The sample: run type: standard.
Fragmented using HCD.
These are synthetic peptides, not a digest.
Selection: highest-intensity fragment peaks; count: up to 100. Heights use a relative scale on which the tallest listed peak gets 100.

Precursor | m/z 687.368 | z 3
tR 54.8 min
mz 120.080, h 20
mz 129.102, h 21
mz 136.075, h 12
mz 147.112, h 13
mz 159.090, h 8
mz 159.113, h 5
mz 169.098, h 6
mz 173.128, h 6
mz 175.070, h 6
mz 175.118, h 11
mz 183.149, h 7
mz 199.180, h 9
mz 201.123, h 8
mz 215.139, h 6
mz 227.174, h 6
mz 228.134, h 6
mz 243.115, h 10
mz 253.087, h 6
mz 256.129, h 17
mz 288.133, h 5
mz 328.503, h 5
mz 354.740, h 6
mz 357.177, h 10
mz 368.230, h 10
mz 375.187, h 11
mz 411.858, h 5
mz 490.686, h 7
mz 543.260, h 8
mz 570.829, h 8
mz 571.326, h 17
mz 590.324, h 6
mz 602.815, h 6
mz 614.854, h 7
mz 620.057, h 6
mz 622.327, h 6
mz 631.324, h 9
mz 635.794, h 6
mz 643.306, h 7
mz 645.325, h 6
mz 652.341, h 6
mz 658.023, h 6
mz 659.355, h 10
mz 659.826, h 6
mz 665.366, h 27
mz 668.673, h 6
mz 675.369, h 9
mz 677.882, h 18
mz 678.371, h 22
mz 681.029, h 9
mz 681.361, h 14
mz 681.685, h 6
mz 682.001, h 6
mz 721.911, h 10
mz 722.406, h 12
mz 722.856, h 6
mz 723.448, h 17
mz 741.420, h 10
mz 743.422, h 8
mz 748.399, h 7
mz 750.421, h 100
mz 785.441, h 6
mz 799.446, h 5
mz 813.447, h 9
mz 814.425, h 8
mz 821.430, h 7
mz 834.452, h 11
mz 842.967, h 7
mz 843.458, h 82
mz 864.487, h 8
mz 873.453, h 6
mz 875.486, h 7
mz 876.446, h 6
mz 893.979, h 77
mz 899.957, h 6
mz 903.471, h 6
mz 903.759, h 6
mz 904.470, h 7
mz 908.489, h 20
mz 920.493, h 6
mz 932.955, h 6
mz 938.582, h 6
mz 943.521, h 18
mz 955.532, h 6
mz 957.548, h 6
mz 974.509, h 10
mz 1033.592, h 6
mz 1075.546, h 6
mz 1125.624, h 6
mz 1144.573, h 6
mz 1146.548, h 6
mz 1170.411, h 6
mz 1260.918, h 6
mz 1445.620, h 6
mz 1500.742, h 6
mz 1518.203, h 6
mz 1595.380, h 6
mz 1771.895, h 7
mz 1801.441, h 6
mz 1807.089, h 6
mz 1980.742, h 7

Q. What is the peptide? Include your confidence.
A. SSVTWGLTTAIHDFLQRK
Probability: 0.99
Runners-up: none

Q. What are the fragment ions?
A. 120.080 is immonium F, 129.102 is y1-H2O, 147.112 is y1, 159.090 is immonium W, 173.128 is internal VT-CO, 175.070 is b2, 201.123 is internal VT, 215.139 is internal LT, 256.129 is b3-H2O, 288.133 is internal TW, 357.177 is b4-H2O, 375.187 is b4, 543.260 is b5-H2O, 614.854 is y10++, 665.366 is y11++, 681.361 is p-H2O+++, 681.685 is p-NH3+++, 721.911 is y12++, 722.406 is y12++ isotope, 741.420 is y13-H2O++, 750.421 is y13++, 834.452 is y14-H2O++, 843.458 is y14++, 893.979 is y15++, 943.521 is y7

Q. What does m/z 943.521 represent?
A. The peak at m/z 943.521 is the ion y7, which here means the last 7 residues (HDFLQRK), charge 1+.

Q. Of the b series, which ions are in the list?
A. b2 and b4.

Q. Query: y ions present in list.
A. y1, y7, y10, y11, y12, y13, y14 and y15.